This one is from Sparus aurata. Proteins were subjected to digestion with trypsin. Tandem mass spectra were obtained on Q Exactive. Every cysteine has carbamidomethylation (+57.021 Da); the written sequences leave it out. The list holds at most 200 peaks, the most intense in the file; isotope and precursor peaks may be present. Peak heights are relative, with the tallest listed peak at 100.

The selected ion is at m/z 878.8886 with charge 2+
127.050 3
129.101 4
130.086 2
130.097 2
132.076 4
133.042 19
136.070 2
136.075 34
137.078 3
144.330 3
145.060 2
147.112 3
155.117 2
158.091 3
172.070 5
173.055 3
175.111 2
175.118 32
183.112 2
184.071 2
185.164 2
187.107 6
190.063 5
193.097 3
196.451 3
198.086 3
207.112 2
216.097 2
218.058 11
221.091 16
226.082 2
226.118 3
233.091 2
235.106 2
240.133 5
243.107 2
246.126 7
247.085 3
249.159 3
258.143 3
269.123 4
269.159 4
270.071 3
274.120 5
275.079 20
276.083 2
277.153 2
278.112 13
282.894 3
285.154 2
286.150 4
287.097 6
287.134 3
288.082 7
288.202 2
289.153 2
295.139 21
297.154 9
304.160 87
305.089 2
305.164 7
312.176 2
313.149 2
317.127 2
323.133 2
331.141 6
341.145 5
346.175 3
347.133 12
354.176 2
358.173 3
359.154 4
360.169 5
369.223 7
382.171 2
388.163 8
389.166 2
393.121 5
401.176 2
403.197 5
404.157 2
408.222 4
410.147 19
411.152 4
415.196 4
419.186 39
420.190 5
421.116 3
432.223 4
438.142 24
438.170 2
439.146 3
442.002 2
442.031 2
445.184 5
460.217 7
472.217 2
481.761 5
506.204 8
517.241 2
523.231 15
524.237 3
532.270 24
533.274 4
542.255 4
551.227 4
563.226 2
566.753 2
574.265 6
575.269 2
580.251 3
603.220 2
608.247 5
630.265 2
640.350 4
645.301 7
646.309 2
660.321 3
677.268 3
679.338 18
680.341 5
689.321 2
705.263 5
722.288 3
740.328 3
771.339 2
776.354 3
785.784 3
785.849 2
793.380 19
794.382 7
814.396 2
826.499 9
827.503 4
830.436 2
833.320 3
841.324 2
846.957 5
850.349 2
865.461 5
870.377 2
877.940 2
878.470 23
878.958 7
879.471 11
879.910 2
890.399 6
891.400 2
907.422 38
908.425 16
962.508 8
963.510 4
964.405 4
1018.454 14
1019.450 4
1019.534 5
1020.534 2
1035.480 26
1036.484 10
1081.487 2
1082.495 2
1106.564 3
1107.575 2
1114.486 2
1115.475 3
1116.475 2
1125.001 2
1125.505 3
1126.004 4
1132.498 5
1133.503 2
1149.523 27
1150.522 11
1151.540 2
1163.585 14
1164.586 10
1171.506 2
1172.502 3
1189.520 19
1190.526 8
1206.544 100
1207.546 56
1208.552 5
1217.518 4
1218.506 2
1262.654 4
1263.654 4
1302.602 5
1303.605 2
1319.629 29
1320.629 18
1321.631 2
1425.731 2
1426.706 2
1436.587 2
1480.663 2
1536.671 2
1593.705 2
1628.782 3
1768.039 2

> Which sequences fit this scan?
{"YGGCLGNQNNFLDER": "almost certain, 99%"}

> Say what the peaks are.
y1 175.118, y2 304.160, y3 419.186, y4 532.270, y5 679.338, y6 793.380, y7 907.422, y8 1035.480, y9 1149.523, y10 1206.544, y11 1319.629, y11^2 660.321, y12^2 740.328, y13 1536.671, y14 1593.705, b2 221.091, b3 278.112, b4 438.142, b5 551.227, b6 608.247, b7 722.288, b8 850.349, y1-NH3 158.091, y2-H2O 286.150, y2-NH3 287.134, y3-H2O 401.176, y6-NH3 776.354, y7-NH3 890.399, y8-NH3 1018.454, y9-NH3 1132.498, y9-NH3^2 566.753, y10-NH3 1189.520, y11-NH3 1302.602, b7-NH3 705.263, b8-NH3 833.320, b13-NH3 1436.587, a2 193.097, a4 410.147, a5 523.231, a6 580.251, p-NH3^2 870.377, GN internal 172.070, GC-CO internal 190.063, GC internal 218.058, NQ internal 243.107, CL-CO internal 246.126, CL internal 274.120, GGC internal 275.079, LGN internal 285.154, GCL internal 331.141, GGCL internal 388.163, CLGN internal 445.184, imm C(cam) 133.042, imm Y 136.075, imm Y+i 137.078, GGC internal+i 276.083, y2+i 305.164, GGCL internal+i 389.166, a4+i 411.152, y3+i 420.190, b4+i 439.146, a5+i 524.237, y4+i 533.274, y5+i 680.341, y6+i 794.382, y7-NH3+i 891.400, y7+i 908.425, y8-NH3+i 1019.450, y8+i 1036.484, y9-NH3+i 1133.503, y9+i 1150.522, y10-NH3+i 1190.526, y10+i 1207.546, y10+2i 1208.552, y11-NH3+i 1303.605, y11+i 1320.629, y11+2i 1321.631